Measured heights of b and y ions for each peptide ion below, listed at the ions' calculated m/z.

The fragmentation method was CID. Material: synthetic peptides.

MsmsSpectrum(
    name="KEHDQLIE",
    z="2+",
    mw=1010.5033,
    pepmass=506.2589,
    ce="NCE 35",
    peak_list={
    148.060: (2, "y(1)"),
    261.145: (8, "y(2)"),
    374.229: (6, "y(3)"),
    376.190: (11, "b(6)++"),
    377.690: (2, "y(6)++"),
    395.204: (4, "b(3)"),
    432.732: (100, "b(7)++"),
    442.211: (1, "y(7)++"),
    638.289: (3, "b(5)"),
    751.373: (16, "b(6)"),
    754.373: (2, "y(6)"),
    864.457: (14, "b(7)")
}
)

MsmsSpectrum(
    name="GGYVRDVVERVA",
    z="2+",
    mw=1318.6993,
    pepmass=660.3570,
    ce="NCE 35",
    peak_list={
    278.114: (6, "b(3)"),
    345.224: (21, "y(3)"),
    377.182: (3, "b(4)"),
    472.270: (6, "y(8)++"),
    474.267: (9, "y(4)"),
    488.248: (3, "b(9)++"),
    521.804: (2, "y(9)++"),
    533.283: (9, "b(5)"),
    566.299: (100, "b(10)++"),
    573.336: (14, "y(5)"),
    603.336: (7, "y(10)++"),
    615.833: (20, "b(11)++"),
    631.846: (13, "y(11)++"),
    648.310: (28, "b(6)"),
    672.404: (31, "y(6)"),
    747.378: (10, "b(7)"),
    787.431: (23, "y(7)"),
    846.447: (25, "b(8)"),
    975.489: (34, "b(9)")
}
)

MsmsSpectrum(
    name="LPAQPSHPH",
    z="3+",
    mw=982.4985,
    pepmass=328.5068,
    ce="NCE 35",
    peak_list={
    156.077: (3, "y(1)"),
    211.144: (4, "b(2)"),
    253.130: (3, "y(2)"),
    287.640: (3, "y(5)++"),
    351.670: (1, "y(6)++"),
    366.195: (2, "b(7)++"),
    387.188: (13, "y(7)++"),
    390.188: (2, "y(3)"),
    435.714: (100, "y(8)++"),
    574.273: (11, "y(5)")
}
)

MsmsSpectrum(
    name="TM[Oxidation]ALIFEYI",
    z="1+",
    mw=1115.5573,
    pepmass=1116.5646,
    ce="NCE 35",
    peak_list={
    433.212: (9, "b(4)"),
    546.296: (28, "b(5)"),
    571.276: (3, "y(4)"),
    684.360: (3, "y(5)"),
    693.364: (13, "b(6)"),
    822.407: (44, "b(7)"),
    868.482: (5, "y(7)"),
    985.470: (100, "b(8)")
}
)

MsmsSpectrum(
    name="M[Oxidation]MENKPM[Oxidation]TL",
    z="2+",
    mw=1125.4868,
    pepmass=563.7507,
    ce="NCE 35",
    peak_list={
    233.150: (16, "y(2)"),
    279.083: (37, "b(2)"),
    380.185: (4, "y(3)"),
    408.126: (16, "b(3)"),
    424.713: (2, "y(7)++"),
    447.680: (7, "b(7)++"),
    477.238: (48, "y(4)"),
    490.233: (10, "y(8)++"),
    498.203: (83, "b(8)++"),
    522.169: (32, "b(4)"),
    605.333: (12, "y(5)"),
    650.264: (22, "b(5)"),
    719.376: (28, "y(6)"),
    747.316: (2, "b(6)"),
    848.418: (100, "y(7)"),
    894.352: (28, "b(7)"),
    995.399: (12, "b(8)")
}
)